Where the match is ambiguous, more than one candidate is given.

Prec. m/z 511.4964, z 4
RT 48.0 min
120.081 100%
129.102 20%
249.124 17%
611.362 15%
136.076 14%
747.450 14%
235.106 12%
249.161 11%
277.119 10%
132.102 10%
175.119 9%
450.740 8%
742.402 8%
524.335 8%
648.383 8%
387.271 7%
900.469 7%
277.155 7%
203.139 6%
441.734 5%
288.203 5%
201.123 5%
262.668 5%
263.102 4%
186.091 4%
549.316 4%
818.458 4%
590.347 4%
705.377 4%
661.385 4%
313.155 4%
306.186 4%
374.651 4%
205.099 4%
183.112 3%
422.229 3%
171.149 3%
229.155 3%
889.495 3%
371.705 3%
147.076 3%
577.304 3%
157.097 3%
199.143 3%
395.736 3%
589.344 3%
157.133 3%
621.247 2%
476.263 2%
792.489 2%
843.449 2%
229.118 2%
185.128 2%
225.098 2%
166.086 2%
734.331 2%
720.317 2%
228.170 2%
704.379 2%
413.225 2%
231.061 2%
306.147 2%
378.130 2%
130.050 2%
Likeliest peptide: FEVKDDFDFGTMSHVIR
Estimated confidence: secure, 99%
Alternatives: none in contention
Precursor mass error: -0.1 ppm; Protein's organism: Mus musculus; Neutral mass: 2041.956 Da; Cleavage: one end was not made by the enzyme; Residues the ladder does not order: F1-E2, V3-D6, F7-F9
Annotated peaks:
120.081 100% = Imm-F
129.102 20% = unknown
249.124 17% = a2
611.362 15% = y5
136.076 14% = unknown
747.450 14% = unknown
235.106 12% = DF-CO internal
249.161 11% = unknown
277.119 10% = b2
132.102 10% = unknown
175.119 9% = y1
450.740 8% = y8 2+
742.402 8% = y6
524.335 8% = y4
648.383 8% = unknown
387.271 7% = y3
900.469 7% = y8
277.155 7% = unknown
203.139 6% = unknown
441.734 5% = y8-H2O 2+
288.203 5% = y2
201.123 5% = EV-CO internal
262.668 5% = y4 2+
263.102 4% = DF internal
186.091 4% = unknown
549.316 4% = unknown
818.458 4% = unknown
590.347 4% = unknown
705.377 4% = unknown
661.385 4% = unknown
313.155 4% = unknown
306.186 4% = y5 2+
374.651 4% = unknown
205.099 4% = FG internal
183.112 3% = unknown
422.229 3% = y7 2+
171.149 3% = unknown
229.155 3% = unknown
889.495 3% = unknown
371.705 3% = y6 2+
147.076 3% = unknown
577.304 3% = unknown
157.097 3% = unknown
199.143 3% = unknown
395.736 3% = unknown
589.344 3% = unknown
157.133 3% = unknown
621.247 2% = unknown
476.263 2% = unknown
792.489 2% = unknown
843.449 2% = y7
229.118 2% = EV internal
185.128 2% = unknown
225.098 2% = SH internal
166.086 2% = unknown
734.331 2% = b6
720.317 2% = unknown
228.170 2% = VK internal
704.379 2% = unknown
413.225 2% = y7-H2O 2+
231.061 2% = DD internal
306.147 2% = FGT internal
378.130 2% = DDF internal
130.050 2% = unknown

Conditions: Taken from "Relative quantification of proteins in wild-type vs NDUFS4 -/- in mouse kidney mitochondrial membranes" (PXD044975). Sample origin: Mus musculus. Conditions of this sample: material: kidney mitochondrial membranes; genotype: Ndufs4 knockout (-/-); health: Leigh syndrome model; time: age 4-5 weeks. The protease here was trypsin. Which instrument and fragmentation? Q Exactive HF and HCD.